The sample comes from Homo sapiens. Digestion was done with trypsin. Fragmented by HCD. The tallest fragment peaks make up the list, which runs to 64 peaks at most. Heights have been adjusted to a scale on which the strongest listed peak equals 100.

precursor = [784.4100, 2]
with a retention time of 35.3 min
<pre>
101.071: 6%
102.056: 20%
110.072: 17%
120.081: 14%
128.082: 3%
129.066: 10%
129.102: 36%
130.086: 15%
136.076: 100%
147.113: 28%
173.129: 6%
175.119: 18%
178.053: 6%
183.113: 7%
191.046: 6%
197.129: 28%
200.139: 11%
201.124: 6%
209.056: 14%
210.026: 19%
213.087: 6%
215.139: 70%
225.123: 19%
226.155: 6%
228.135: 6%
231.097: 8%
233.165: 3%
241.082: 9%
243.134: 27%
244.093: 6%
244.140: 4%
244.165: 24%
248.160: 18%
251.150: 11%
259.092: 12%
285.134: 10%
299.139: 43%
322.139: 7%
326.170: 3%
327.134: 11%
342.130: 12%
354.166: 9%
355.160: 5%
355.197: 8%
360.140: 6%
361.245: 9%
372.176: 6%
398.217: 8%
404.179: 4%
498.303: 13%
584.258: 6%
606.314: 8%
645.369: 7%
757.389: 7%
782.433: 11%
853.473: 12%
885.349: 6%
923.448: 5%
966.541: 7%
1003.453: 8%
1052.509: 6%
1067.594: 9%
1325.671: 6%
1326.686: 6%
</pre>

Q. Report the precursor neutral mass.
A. The neutral mass is 1566.805 Da, from (m/z − 1.00728) × 2.

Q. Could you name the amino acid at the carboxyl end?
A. It is lysine (K).

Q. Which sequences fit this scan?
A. Q(+0.98)IEETLAHFHLTK
Confidence in the match: 99%

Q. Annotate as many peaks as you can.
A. 102.056 = a(1); 110.072 = Imm-H; 120.081 = Imm-F; 129.102 = y(1)-H2O; 130.086 = y(1)-NH3; 147.113 = y(1); 215.139 = a(2); 225.123 = b(2)-H2O; 243.134 = b(2); 248.160 = y(2); 342.130 = int. EET-H2O; 354.166 = b(3)-H2O; 360.140 = int. EET; 361.245 = y(3); 372.176 = b(3); 398.217 = int. FHL; 498.303 = y(4); 584.258 = b(5)-H2O; 645.369 = y(5); 782.433 = y(6); 853.473 = y(7); 923.448 = b(8); 966.541 = y(8); 1052.509 = b(9)-H2O; 1067.594 = y(9); 1325.671 = y(11); 1326.686 = y(11) 13C